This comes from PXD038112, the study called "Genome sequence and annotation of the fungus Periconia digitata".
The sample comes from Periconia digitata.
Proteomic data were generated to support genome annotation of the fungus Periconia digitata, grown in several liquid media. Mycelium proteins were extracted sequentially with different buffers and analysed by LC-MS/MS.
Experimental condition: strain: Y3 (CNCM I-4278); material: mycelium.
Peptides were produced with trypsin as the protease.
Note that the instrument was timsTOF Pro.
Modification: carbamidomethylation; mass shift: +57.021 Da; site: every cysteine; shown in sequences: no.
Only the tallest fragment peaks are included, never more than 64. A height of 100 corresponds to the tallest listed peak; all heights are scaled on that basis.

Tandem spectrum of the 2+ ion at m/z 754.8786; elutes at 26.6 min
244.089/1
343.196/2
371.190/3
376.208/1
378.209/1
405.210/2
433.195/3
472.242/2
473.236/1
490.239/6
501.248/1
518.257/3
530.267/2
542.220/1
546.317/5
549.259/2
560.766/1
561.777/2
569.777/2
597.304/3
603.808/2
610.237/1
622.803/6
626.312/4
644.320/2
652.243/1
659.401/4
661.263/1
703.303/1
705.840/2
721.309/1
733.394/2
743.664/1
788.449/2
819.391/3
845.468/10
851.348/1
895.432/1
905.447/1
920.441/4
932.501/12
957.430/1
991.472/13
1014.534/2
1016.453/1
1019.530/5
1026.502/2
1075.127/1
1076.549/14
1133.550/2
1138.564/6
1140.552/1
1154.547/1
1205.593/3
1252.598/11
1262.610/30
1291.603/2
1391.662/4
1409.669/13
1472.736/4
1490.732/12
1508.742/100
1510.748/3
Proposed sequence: VFGEGSSGELGLGATK (almost certain)
PTMs: none
Formula: C65H105N17O24
Calculated monoisotopic mass: 1507.7518 Da
Explained intensity: 64%
Bond coverage: 11 of 15
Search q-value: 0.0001
Source protein: RCC1-like domain-containing protein (PDIGIT_LOCUS13527, A0A9W4UQA8)
Precursor neutral mass: 1507.743 Da
Residues whose order the peaks leave open: G11-L12, G13-K16
Peak labels: {"546.317": "y6", "659.401": "y7", "788.449": "y8", "845.468": "y9", "932.501": "y10", "1019.530": "y11", "1076.549": "y12", "1205.593": "y13", "1262.610": "y14", "1409.669": "y15", "721.309": "b8", "1133.550": "b12", "530.267": "y12-NH3^2", "622.803": "y14-H2O^2", "1391.662": "y15-H2O", "703.303": "b8-H2O", "1508.742": "parent", "244.089": "int(GEG)", "343.196": "int(LGAT)"}